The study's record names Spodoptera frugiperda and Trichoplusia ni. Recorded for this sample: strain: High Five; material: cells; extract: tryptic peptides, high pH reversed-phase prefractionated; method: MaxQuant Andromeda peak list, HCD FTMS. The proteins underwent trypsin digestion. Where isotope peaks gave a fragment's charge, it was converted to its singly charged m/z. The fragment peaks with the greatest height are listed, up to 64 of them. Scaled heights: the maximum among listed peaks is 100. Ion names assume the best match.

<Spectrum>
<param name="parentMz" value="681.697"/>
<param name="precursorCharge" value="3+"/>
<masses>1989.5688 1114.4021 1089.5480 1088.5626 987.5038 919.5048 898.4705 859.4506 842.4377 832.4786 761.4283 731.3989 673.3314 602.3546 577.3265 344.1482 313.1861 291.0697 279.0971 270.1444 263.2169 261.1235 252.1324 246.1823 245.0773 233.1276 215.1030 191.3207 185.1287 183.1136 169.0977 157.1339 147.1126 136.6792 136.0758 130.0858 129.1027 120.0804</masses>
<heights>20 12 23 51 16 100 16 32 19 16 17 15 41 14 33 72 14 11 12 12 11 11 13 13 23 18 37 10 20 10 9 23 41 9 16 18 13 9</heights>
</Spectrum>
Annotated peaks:
147.1126 → y1
246.1823 → y2
602.3546 → y5
731.3989 → y6
859.4506 → y7
987.5038 → y8
1088.5626 → y9
185.1287 → b2
313.1861 → b3
842.4377 → b8
129.1027 → y1-H2O
130.0858 → y1-NH3
157.1339 → a2
252.1324 → internal PTA-H2O
270.1444 → internal PTA
136.0758 → imm. Y
Shortlist:
- ALQPYPTAITQQEDQLVK (prob. 99%)
Modified residues: none
Formula: C91H147N23O30
Explained intensity: 39%
Cleavages seen: 10 of 17
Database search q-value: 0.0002
From protein: Dolichyl-diphosphooligosaccharide--protein glycosyltransferase subunit 1 (LOC113496782, A0A7E5VU81)
Protein's organism: Trichoplusia ni
Order not shown by the fragments: A1-L2, P4-A8, D14-L16